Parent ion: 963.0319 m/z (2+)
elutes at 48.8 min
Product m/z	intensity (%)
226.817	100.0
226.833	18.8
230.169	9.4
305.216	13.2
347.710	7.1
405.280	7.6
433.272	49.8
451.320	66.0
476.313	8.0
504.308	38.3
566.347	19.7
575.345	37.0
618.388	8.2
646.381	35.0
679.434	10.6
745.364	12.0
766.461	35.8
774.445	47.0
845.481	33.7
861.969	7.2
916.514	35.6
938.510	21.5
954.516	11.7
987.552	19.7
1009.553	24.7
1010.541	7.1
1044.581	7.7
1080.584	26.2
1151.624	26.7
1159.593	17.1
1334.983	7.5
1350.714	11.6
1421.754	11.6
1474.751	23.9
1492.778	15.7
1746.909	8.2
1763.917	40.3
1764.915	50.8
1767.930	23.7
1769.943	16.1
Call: (+304.21)-QAAAQAAAGDSLDK(+304.21)
Confidence: very strong
PTMs: a TMTpro tag on the N-terminus and a TMTpro tag on K14
Theoretical neutral mass: 1924.0511 Da
Precursor mass error: -1.0 ppm
Intensity explained: 68%
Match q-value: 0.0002
Neutral mass: 1924.049 Da
Residues the ladder does not order: none
Assigned peaks:
451.320 y1+
566.347 y2+
679.434 y3+
766.461 y4+
938.510 y6+
1009.553 y7+
1080.584 y8+
1151.624 y9+
1350.714 y11+
1421.754 y12+
1492.778 y13+
433.272 b1+
504.308 b2+
575.345 b3+
646.381 b4+
774.445 b5+
845.481 b6+
916.514 b7+
987.552 b8+
1044.581 b9+
1159.593 b10+
1474.751 b13+
405.280 a1+
476.313 a2+
618.388 a4+
954.516 precursor-NH3++
305.216 intact tag

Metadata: Peptides were generated by digestion with trypsin. Instrument: Orbitrap Fusion Lumos.